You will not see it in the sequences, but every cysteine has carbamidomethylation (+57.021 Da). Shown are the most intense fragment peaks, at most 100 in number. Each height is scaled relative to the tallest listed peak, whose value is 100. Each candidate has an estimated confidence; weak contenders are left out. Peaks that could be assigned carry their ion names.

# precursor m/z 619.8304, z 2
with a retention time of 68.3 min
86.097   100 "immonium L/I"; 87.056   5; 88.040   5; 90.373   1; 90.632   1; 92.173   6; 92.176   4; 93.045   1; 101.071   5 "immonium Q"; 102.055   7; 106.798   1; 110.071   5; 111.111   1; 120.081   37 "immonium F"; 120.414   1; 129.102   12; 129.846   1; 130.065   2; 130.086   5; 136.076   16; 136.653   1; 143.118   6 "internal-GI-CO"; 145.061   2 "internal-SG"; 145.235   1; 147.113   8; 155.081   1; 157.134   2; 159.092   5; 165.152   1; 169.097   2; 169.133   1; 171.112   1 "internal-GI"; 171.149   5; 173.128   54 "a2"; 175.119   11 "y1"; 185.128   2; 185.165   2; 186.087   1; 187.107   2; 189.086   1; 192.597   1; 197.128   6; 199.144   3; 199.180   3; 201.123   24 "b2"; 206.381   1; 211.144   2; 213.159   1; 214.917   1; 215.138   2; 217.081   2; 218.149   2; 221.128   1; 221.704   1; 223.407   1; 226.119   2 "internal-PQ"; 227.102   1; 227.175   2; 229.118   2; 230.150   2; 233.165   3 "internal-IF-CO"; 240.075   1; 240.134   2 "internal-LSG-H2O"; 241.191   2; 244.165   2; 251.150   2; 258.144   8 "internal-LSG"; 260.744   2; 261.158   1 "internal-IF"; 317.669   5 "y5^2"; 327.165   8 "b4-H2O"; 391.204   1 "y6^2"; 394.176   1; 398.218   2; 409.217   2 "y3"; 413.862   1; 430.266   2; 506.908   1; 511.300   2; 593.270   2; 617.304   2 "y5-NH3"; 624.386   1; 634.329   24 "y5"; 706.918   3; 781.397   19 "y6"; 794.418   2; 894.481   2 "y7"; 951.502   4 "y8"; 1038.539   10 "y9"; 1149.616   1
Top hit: SLSGIFPQSFR [confident]
Calculated monoisotopic mass: 1237.6455 Da; Precursor error: +0.6 ppm; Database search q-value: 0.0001; Protein: Exported protein (VSAL_I2192, B6EIK7); Species: Aliivibrio salmonicida; Order not shown by the fragments: S1-L2, P7-Q8, S9-F10

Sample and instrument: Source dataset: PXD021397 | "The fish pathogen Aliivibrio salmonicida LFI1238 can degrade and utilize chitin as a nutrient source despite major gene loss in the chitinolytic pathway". Sample species: Aliivibrio salmonicida LFI1238. Conditions of this sample: strain: LFI1238; medium: minimal medium with 1% beta-chitin as sole carbon source; time: mid-exponential phase. Digestion enzyme: trypsin. The spectra come from Q Exactive, and fragmentation was by HCD.